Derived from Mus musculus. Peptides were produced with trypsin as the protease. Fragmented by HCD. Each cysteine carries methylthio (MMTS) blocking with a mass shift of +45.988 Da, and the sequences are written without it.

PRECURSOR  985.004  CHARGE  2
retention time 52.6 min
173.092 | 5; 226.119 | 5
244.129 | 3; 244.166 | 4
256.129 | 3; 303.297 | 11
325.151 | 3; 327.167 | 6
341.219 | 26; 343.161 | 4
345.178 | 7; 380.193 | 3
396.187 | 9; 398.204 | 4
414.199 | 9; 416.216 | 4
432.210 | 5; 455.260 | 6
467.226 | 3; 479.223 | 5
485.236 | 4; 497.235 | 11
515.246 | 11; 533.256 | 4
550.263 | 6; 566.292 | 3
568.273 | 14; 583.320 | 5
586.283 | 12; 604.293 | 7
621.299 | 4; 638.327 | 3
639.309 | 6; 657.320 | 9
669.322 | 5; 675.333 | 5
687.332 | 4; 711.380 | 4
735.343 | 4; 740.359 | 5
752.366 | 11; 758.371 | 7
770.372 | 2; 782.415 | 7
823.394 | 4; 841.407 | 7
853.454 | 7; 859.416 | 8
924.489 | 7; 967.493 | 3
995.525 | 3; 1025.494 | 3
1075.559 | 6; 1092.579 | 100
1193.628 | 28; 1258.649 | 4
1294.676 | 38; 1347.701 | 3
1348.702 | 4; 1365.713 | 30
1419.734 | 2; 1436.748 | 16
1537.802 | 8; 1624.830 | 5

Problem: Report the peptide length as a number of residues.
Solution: Its length is 21 residues.

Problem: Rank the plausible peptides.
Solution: ATATSTAATTPAAAAQQNPPK [confident]

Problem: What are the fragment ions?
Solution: b2 173.092 | b3-H2O 226.119 | b3 244.129 | y2 244.166 | b4-H2O 327.167 | y3 341.219 | b4 345.178 | b5-H2O 414.199 | b5 432.210 | y4 455.260 | b6-H2O 515.246 | b6 533.256 | y5-NH3 566.292 | y5 583.320 | b7-H2O 586.283 | b7 604.293 | b8-H2O 657.320 | b8 675.333 | y6 711.380 | b9-H2O 758.371 | y7 782.415 | y8 853.454 | b10-H2O 859.416 | y9 924.489 | y10 995.525 | y11-NH3 1075.559 | y11 1092.579 | y12 1193.628 | y13 1294.676 | y14-H2O 1347.701 | y14-H2O isotope 1348.702 | y14 1365.713 | y15-NH3 1419.734 | y15 1436.748 | y16 1537.802 | y17 1624.830

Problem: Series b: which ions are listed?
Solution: b2, b3, b4, b5, b6, b7 and b8.

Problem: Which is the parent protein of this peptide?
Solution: F-box-like/WD repeat-containing protein TBL1X (Tbl1x, Q9QXE7), residues 119 to 139.

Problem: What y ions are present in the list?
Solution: y2, y3, y4, y5, y6, y7, y8, y9, y10, y11, y12, y13, y14, y15, y16 and y17.